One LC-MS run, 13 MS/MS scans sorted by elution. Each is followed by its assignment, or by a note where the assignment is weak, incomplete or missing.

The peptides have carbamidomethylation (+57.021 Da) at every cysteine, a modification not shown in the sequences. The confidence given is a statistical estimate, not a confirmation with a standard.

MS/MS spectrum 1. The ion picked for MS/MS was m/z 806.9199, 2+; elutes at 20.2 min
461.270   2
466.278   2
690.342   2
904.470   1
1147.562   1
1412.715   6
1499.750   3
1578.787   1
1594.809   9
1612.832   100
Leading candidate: ISHKNETLNDLNSK (confidence 90%)
Elemental formula: C67H113N21O25 | Bonds covered: 6 of 13
Explained peaks:
* 461.27 = y4
* 466.28 = b4
* 690.34 = y6
* 904.47 = y8
* 1147.56 = y10
* 1412.72 = y12
* 1499.75 = y13
* 1612.83 = precursor

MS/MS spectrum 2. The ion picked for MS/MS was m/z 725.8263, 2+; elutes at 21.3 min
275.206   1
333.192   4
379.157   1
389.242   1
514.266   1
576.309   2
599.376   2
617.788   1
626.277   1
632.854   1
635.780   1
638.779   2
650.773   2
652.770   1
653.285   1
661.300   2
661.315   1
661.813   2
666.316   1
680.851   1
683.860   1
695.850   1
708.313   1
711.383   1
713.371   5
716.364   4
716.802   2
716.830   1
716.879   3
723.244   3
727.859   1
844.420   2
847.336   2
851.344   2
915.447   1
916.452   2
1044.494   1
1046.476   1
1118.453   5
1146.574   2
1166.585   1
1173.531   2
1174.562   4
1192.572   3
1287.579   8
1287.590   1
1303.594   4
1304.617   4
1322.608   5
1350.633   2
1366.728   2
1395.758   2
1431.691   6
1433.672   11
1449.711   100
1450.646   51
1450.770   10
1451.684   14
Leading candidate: YNEEAMHKDWK (confidence 90%)
Elemental formula: C64H91N17O20S | Bonds covered: 9 of 10
Explained peaks:
* 333.19 = y2
* 379.16 = a3
* 576.31 = y4
* 635.78 = y10-NH3++
* 652.77 = b10++
* 713.37 = y5
* 844.42 = y6
* 915.45 = y7
* 1044.49 = y8
* 1118.45 = b9
* 1173.53 = y9
* 1287.58 = y10
* 1450.65 = precursor

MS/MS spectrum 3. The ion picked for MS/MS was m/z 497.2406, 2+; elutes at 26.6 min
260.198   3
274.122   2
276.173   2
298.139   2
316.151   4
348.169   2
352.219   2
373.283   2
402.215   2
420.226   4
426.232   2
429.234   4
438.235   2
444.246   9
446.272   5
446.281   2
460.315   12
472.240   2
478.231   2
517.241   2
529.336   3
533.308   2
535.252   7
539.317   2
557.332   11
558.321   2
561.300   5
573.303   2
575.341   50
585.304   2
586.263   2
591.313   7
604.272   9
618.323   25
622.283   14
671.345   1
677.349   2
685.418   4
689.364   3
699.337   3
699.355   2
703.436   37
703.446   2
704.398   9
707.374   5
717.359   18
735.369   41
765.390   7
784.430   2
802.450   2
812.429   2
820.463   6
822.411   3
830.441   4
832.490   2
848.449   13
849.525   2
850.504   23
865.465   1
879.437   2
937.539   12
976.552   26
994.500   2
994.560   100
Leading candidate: GGGGFGDASIR (confidence 90%)
Elemental formula: C41H64N14O15 | Bonds covered: 6 of 10
Explained peaks:
* 446.27 = y4
* 561.30 = y5
* 618.32 = y6
* 765.39 = y7
* 822.41 = y8
* 879.44 = y9

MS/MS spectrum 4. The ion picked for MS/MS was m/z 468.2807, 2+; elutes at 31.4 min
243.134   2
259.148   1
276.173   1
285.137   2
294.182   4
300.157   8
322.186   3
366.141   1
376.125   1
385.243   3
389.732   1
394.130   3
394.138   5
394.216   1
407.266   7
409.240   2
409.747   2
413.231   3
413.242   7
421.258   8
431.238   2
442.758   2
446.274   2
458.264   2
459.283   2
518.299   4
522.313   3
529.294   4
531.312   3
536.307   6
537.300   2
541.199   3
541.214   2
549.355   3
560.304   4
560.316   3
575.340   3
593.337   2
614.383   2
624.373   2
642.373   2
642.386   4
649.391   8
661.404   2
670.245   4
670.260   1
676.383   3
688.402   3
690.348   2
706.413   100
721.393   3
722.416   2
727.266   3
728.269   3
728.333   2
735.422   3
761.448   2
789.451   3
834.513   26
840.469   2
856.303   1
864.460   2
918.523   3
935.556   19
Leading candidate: TKGIELFK (confidence 99%)
Elemental formula: C44H74N10O12 | Bonds covered: 7 of 7
Explained peaks:
* 243.13 = IE internal
* 276.17 = y2-H2O
* 294.18 = y2
* 300.16 = GIE internal
* 407.27 = y3
* 409.24 = y7-NH3++
* 413.24 = GIEL internal
* 518.30 = y4-H2O
* 529.29 = b5
* 536.31 = y4
* 624.37 = b6-H2O
* 642.39 = b6
* 649.39 = y5
* 688.40 = y6-H2O
* 706.41 = y6
* 789.45 = b7
* 834.51 = y7
* 935.56 = precursor

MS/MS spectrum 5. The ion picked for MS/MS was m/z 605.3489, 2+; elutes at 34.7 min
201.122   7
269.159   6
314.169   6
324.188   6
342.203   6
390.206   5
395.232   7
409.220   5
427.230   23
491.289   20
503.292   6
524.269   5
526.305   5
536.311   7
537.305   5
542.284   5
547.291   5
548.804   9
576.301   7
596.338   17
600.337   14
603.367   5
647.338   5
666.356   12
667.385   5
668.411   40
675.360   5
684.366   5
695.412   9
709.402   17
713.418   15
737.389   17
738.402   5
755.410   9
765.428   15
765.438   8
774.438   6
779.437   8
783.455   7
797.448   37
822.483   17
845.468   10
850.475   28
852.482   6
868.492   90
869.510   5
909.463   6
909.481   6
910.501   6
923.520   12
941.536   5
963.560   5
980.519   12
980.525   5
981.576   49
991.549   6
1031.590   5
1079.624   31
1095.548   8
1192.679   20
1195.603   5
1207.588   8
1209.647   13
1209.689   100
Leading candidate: EVIAEKLSAHI (confidence 99%)
Elemental formula: C54H92N14O17 | Bonds covered: 6 of 10
Explained peaks:
* 201.12 = a2
* 269.16 = y2
* 314.17 = IAE internal
* 324.19 = b3-H2O
* 342.20 = b3
* 395.23 = b4-H2O
* 409.22 = y4-H2O
* 427.23 = y4
* 491.29 = y9++
* 524.27 = b5-H2O
* 542.28 = b5
* 596.34 = precursor-H2O++
* 668.41 = y6
* 765.44 = b7-H2O
* 779.44 = y7-H2O
* 783.46 = b7
* 797.45 = y7
* 850.48 = y8-H2O
* 852.48 = b8-H2O
* 868.49 = y8
* 923.52 = b9-H2O
* 941.54 = b9
* 963.56 = y9-H2O
* 981.58 = y9
* 1209.69 = precursor
Probably co-isolated: LDAGSYVLNTR (2+, m/z 604.82): y4 503.29, y6 765.43, y8 909.48, y9 980.52, y10 1095.55

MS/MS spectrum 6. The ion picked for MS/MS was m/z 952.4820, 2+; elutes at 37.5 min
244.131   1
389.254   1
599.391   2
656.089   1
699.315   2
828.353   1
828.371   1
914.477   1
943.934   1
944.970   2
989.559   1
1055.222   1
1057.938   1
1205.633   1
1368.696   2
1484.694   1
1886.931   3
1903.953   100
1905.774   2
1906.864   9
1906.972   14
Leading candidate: KMEFYESTTTSPIITR (confidence 90%)
Elemental formula: C84H134N20O28S | Bonds covered: 6 of 15
Explained peaks:
* 389.25 = y3
* 599.39 = y5
* 699.32 = b5
* 828.35 = b6
* 989.56 = y9
* 1205.63 = y11
* 1368.70 = y12
* 1903.95 = precursor

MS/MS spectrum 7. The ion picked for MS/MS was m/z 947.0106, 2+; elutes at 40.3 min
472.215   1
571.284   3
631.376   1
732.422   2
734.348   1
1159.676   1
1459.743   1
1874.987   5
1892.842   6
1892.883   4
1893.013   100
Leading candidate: NNDKVYNSLITGNLTVK (confidence 90%)
Elemental formula: C82H137N23O28 | Bonds covered: 5 of 16
Explained peaks:
* 472.22 = b4
* 571.28 = b5
* 631.38 = y6
* 732.42 = y7
* 734.35 = b6
* 1159.68 = y11
* 1893.01 = precursor

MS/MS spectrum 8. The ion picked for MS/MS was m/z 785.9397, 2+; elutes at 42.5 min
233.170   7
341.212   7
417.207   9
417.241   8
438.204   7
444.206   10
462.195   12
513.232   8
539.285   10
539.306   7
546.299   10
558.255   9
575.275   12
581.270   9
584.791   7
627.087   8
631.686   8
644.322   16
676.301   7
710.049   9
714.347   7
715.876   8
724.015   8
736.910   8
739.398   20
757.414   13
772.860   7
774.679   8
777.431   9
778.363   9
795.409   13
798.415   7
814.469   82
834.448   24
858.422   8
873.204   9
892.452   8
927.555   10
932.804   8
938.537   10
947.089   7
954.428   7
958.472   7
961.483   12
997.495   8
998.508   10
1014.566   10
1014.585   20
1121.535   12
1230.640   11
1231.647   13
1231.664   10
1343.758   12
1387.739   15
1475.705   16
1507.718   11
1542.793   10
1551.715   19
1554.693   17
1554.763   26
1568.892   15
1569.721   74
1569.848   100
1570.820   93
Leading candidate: VQISESIPENITIK (confidence 90%)
Elemental formula: C69H119N17O24 | Bonds covered: 5 of 13
Explained peaks:
* 341.21 = b3
* 539.29 = b5-H2O
* 644.32 = b6
* 739.40 = b7-H2O
* 757.41 = b7
* 777.43 = precursor-NH3++
* 814.47 = y7
* 927.56 = y8
* 1014.59 = y9
* 1230.64 = y11
* 1231.65 = y11 iso1
* 1343.76 = y12

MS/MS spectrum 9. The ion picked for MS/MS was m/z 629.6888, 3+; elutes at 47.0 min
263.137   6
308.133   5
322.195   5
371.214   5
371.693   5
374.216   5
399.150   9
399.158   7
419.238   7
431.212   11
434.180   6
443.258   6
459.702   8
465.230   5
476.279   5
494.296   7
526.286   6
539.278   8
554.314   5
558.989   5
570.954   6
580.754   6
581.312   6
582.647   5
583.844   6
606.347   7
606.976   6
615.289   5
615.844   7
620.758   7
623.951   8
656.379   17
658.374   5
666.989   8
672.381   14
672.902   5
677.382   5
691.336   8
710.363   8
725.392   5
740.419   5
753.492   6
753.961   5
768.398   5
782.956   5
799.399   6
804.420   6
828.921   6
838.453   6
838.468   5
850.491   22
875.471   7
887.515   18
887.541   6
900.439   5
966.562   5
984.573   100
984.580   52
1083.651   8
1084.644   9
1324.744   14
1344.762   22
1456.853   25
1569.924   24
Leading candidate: TSEIILM(+15.99)VPGEDIVVKK (confidence 90%)
Elemental formula: C84H147N19O27S | Bonds covered: 7 of 16
Explained peaks:
* 399.15 = PGED internal
* 431.21 = b4
* 526.29 = b5-H2O
* 583.84 = y11-CH4SO++
* 615.84 = y11++
* 672.38 = y12++
* 740.42 = b7-CH4SO
* 804.42 = b7
* 887.52 = y8
* 966.56 = y9-H2O
* 984.57 = y9
* 1083.65 = y10
* 1456.85 = y13
* 1569.92 = y14

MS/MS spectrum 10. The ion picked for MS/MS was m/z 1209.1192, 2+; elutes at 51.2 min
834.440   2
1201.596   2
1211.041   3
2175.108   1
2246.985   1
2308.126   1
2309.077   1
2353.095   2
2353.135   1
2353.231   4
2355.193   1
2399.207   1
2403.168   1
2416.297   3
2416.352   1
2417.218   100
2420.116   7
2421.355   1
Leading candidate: IVTAEEHNYLGGLGESIAGM(+15.99)LAR (confidence 60%); or other (confidence 40%)
Explained peaks:
* 834.44 = y8
* 2417.22 = precursor

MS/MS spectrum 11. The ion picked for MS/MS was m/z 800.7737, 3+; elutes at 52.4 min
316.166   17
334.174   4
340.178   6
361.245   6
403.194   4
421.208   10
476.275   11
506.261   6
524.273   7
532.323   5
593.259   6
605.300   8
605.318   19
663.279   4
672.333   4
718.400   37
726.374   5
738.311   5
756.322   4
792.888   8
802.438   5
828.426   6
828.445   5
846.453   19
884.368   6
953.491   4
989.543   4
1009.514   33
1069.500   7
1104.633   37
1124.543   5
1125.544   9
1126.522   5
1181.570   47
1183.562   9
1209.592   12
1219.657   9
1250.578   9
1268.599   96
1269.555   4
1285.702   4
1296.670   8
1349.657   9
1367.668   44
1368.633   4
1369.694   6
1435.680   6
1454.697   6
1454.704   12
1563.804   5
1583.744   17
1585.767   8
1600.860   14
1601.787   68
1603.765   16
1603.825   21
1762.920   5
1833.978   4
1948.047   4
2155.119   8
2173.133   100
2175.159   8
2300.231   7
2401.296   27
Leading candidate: VKPELASLDEVDPELLKTFEK (confidence 90%)
Elemental formula: C109H178N24O36 | Bonds covered: 6 of 20
Explained peaks:
* 506.26 = y4-H2O
* 524.27 = y4
* 989.54 = b18++
* 1104.63 = y9
* 1219.66 = y10
* 1296.67 = b12
* 1762.92 = y15
* 2155.12 = y19-H2O
* 2173.13 = y19

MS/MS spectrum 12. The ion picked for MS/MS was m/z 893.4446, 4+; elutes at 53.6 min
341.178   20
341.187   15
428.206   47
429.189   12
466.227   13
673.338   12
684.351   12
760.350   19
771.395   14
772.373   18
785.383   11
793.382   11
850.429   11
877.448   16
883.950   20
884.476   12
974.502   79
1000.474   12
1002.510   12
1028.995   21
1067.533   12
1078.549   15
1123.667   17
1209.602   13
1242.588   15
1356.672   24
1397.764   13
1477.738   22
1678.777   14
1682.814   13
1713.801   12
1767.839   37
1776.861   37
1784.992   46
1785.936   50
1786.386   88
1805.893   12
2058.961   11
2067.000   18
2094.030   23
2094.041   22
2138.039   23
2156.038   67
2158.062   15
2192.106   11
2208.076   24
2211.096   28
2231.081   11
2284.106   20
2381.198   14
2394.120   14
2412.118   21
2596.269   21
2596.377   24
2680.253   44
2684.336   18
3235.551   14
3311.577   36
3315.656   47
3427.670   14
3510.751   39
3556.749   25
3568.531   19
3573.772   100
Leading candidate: KQDVTDLLTYYHPDYFGVQEALPDQMKDIK (confidence 90%)
Elemental formula: C162H244N38O51S | Bonds covered: 11 of 29
Explained peaks:
* 877.45 = y7
* 974.50 = y8
* 1000.47 = b16++
* 1029.00 = b17++
* 1242.59 = b21++
* 1477.74 = b12
* 2094.03 = y18
* 2138.04 = b18-H2O
* 2156.04 = b18
* 2231.08 = y19
* 2284.11 = b19
* 2394.12 = y20
* 3311.58 = b28

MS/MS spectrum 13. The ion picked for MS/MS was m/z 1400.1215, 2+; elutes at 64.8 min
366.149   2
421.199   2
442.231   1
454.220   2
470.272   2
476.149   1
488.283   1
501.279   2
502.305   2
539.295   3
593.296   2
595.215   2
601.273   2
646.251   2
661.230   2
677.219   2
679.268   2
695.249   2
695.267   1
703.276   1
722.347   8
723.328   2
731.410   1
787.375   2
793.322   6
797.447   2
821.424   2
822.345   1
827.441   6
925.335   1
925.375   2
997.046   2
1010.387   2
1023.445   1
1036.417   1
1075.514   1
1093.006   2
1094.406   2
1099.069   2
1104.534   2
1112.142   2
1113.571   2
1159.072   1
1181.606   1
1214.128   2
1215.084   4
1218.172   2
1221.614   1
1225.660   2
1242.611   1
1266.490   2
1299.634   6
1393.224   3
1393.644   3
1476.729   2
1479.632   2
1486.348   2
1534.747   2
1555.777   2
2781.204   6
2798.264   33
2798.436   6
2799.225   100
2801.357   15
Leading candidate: NMDDFAVMNDIYASYLDVESYPAR (confidence 90%)
Elemental formula: C123H179N29O42S2 | Bonds covered: 7 of 23
Explained peaks:
* 476.15 = b4
* 593.30 = y5
* 677.22 = b6-NH3
* 722.35 = y6
* 793.32 = b7
* 821.42 = y7
* 1266.49 = b11
* 1299.63 = y11
* 2799.23 = precursor

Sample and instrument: The sample derives from Chryseobacterium nematophagum. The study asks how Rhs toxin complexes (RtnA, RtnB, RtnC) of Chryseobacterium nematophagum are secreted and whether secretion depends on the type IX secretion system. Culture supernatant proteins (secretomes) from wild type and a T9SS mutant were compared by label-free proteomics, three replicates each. Sample details: material: culture supernatant (secreted proteins); time: overnight culture; extract: TCA precipitation. Proteolysis: trypsin. Spectra from timsTOF HT.